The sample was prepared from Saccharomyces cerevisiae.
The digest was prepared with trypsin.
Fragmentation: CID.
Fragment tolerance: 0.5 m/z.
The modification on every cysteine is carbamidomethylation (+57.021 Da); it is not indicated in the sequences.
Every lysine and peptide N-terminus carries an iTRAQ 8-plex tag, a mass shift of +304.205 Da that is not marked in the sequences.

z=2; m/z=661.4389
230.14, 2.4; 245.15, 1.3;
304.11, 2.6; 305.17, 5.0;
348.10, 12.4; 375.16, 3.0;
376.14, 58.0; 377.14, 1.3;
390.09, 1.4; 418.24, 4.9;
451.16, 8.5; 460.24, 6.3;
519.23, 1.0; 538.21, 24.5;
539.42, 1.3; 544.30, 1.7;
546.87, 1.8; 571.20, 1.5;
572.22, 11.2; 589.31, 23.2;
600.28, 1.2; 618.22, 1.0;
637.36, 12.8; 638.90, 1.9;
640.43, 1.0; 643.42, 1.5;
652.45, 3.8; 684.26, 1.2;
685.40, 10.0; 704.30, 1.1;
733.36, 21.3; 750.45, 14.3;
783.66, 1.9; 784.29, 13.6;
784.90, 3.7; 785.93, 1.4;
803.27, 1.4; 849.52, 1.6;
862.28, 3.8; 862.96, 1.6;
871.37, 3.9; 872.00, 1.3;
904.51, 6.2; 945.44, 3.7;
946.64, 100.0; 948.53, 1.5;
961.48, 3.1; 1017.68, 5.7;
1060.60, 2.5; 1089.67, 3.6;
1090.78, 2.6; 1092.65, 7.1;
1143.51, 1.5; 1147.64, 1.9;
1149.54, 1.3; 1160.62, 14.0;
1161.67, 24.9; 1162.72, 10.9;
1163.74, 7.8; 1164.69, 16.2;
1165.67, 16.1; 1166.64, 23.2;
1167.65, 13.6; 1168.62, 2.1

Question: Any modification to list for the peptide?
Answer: Negative.

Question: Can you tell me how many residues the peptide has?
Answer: Residue count: 7.

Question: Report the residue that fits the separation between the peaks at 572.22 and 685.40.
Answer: The spacing comes out at 113.18. That corresponds to leucine or isoleucine (L/I), residue mass 113.08.

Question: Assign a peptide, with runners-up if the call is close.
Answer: {"APVLVSK": 0.99}

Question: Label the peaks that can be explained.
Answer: y1 451.16, y2 538.21, y3 637.36, y4 750.45, y6 946.64, b1 376.14, b3 572.22, b4 685.40, b5 784.29, b6 871.37, y4-NH3 733.36, a1 348.10, p-H2O(2+) 652.45, b1 isotope 377.14

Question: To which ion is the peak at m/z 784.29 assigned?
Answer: m/z 784.29 is identified as b5, representing the first 5 residues (APVLV), charge 1+.

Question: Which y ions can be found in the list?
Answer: y1, y2, y3, y4 and y6.